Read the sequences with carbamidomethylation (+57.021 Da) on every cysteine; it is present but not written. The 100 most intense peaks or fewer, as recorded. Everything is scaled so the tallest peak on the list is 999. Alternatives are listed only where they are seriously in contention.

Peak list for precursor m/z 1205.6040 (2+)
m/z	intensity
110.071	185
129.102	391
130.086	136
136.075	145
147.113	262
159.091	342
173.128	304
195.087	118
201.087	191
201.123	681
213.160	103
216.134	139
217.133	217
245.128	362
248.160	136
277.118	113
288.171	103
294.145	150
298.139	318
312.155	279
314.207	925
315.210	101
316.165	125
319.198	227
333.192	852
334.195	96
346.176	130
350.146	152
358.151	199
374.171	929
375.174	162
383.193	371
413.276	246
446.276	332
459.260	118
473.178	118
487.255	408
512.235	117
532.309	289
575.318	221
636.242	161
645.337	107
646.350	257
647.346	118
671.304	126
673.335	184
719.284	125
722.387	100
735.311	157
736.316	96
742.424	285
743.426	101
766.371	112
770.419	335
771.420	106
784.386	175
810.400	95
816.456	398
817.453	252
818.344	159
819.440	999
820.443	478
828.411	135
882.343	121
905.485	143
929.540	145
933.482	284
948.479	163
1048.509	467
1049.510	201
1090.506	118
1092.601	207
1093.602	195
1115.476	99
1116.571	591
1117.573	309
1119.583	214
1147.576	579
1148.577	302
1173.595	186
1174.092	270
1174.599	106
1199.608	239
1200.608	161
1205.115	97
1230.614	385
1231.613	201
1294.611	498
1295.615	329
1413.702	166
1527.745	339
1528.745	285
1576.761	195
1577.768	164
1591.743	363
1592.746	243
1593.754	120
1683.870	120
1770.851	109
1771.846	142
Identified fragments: Imm-H = 110.07, y1-18 = 129.10, y1-17 = 130.09, Imm-Y = 136.08, y1 = 147.11, Imm-W = 159.09, a2 = 173.13, int GH = 195.09, int AE = 201.09, b2 = 201.12, int VL = 213.16, int PF-28 = 217.13, int PF = 245.13, int FE = 277.12, int PAE = 298.14, b3 = 314.21, b3 13C = 315.21, y2-17 = 316.17, y2 = 333.19, y2 13C = 334.20, int YGH = 358.15, int EPF = 374.17, int EPF 13C = 375.17, b4 = 413.28, y3 = 446.28, int GHYD = 473.18, int PFEL = 487.26, y4 = 575.32, int PAEPFE = 671.30, int PFELW = 673.34, y5 = 722.39, a7 = 742.42, a7 13C = 743.43, b7 = 770.42, b7 13C = 771.42, y6 = 819.44, y6 13C = 820.44, a8 = 905.49, b8 = 933.48, y7 = 948.48, b9 = 1048.51, b9 13C = 1049.51, y9 = 1116.57, y9 13C = 1117.57, a10 = 1119.58, b10 = 1147.58, b10 13C = 1148.58, p-64(2+) = 1173.60, p-64(2+) 13C = 1174.09, p-64(2+) 13C2 = 1174.60, y10-64 = 1199.61, y10-64 13C = 1200.61, b11-64 = 1230.61, b11-64 13C = 1231.61, b11 = 1294.61, b11 13C = 1295.62, y12-64 = 1413.70, b14-64 = 1527.75, b14-64 13C = 1528.75, y13-64 = 1576.76, y13-64 13C = 1577.77, b14 = 1591.74, b14 13C = 1592.75, b14 13C2 = 1593.75, y15-64 = 1770.85, y15-64 13C = 1771.85
Leading candidate: TVLVYGHYDVM[Oxidation]PAEPFELWK (probable, 90%)
Modifications: oxidation on M11
Mass error: +9.1 ppm
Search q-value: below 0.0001
Observed mass: 2409.193 Da

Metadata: The origin of the sample is Prevotella intermedia ATCC 25611 = DSM 20706. Recorded for this sample: strain: ATCC 25611; medium: brain-heart infusion and tryptic soy broth with hemin, vitamin K and cysteine; time: 24 h growth. Protein digestion was performed with trypsin. The mass spectrometer was Orbitrap Fusion Lumos.